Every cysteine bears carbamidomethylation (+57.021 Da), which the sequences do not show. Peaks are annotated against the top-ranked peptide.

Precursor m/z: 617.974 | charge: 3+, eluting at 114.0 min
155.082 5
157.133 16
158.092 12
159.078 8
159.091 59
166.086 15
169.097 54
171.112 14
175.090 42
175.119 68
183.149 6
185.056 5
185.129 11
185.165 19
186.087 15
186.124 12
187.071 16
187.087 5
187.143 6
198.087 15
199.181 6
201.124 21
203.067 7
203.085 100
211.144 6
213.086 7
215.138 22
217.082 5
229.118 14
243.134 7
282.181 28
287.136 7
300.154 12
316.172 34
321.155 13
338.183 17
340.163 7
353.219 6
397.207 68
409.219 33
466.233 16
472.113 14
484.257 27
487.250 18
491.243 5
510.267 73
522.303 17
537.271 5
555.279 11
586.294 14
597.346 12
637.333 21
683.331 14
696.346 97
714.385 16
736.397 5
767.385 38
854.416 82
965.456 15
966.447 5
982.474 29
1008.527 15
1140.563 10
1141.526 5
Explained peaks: y1 +R at 175.119, y2 +Y at 338.183, y3 +A at 409.219, y4 +T at 510.267, y5 +W at 696.346, y6 +A at 767.385, y7 +S at 854.416, y8 +Q at 982.474, b2 +MA at 203.085, b3 +L at 316.172, b5 +PA at 484.257, b6 +L at 597.346, y1-NH3 at 158.092, y2-NH3 at 321.155, y5-NH3++ at 340.163, y8-NH3 at 965.456, a2 at 175.090, internal-AL-CO at 157.133, internal-SA at 159.078, internal-PA at 169.097, internal-LP-CO at 183.149, internal-DS-H2O at 185.056, internal-AL at 185.129, internal-LD-CO at 201.124, internal-DS at 203.067, internal-LP at 211.144, internal-LD at 229.118, internal-ALP at 282.181, internal-SAQ at 287.136, internal-ALD at 300.154, internal-ALPA at 353.219, internal-PALD at 397.207, internal-PALDSA at 555.279, immonium W at 159.091
Candidate: MALPALDSAQSAWTAYR, probability 99%
Chemical formula: C82H126N22O25S; Intensity explained: 75%; Measured neutral mass: 1850.900 Da; Stretches of unproven order: M1-A2, P4-A5, D7-A9

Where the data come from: The study's record names Alteromonas macleodii and Ruegeria pomeroyi DSS-3. The sample: strain: DSS-3; material: cells; medium: acetate. Enzyme: trypsin. Acquisition instrument: Orbitrap Fusion.